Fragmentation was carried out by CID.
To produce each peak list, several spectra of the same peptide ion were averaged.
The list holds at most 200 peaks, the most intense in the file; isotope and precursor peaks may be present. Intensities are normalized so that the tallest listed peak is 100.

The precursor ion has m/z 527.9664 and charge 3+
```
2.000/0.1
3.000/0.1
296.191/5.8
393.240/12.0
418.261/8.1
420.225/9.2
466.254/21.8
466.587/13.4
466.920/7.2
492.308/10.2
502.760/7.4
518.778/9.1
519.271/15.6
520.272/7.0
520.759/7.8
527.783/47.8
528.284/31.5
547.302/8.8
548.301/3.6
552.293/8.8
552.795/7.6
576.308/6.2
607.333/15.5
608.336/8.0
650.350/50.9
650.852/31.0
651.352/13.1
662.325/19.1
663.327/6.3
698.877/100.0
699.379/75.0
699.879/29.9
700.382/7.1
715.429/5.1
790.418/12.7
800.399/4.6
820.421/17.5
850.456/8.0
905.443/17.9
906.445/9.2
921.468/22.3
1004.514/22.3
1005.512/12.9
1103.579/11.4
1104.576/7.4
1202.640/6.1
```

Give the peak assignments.
418.261 = y4 | 547.302 = y5 +E | 662.325 = y6 +D | 790.418 = y7 +K | 905.443 = y8 +D | 1004.514 = y9 +V | 502.760 = y9^2 | 1103.579 = y10 +V | 552.293 = y10^2 | 1202.640 = y11 +V | 650.350 = y12^2 +P | 698.877 = y13^2 +P | 466.254 = y13^3 | 296.191 = int PVV | 393.240 = int PPVV | 492.308 = int PPVVV | 607.333 = int PPVVVD | 466.587 = y13^3 isotope | 466.920 = y13^3 2nd isotope | 548.301 = y5 isotope | 552.795 = y10^2 isotope | 608.336 = int PPVVVD isotope | 650.852 = y12^2 isotope | 651.352 = y12^2 2nd isotope | 663.327 = y6 isotope | 699.379 = y13^2 isotope | 699.879 = y13^2 2nd isotope | 700.382 = y13^2 3rd isotope | 906.445 = y8 isotope | 1005.512 = y9 isotope | 1104.576 = y10 isotope

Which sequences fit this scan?
GKPPVVVDKDESLAK
Conf.: very strong